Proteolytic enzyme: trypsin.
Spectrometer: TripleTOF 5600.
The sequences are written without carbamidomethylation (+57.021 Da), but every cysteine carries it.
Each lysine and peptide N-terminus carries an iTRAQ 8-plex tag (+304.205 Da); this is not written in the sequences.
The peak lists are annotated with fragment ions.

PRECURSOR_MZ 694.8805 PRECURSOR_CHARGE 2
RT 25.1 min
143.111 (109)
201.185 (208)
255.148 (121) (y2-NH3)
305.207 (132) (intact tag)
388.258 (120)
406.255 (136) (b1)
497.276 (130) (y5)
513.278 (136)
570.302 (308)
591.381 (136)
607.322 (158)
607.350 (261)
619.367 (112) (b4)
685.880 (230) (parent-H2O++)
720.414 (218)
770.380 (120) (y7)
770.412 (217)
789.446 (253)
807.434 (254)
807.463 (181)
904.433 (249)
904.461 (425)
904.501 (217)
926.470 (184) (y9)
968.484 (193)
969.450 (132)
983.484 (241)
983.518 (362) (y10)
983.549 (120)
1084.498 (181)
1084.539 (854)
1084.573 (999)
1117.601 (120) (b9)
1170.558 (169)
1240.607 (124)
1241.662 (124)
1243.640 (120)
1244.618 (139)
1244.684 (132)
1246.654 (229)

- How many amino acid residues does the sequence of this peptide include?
  Number of residues: 11.

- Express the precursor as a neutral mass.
  The calculation (m/z − 1.00728) × 2 returns 1387.746 Da.

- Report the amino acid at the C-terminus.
  R, that is, arginine.

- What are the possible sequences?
  TGGVWSGPAPR (confidence 99%)

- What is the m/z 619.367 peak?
  The ion observed at m/z 619.367 is b4. It represents the first 4 residues (TGGV), charge 1+.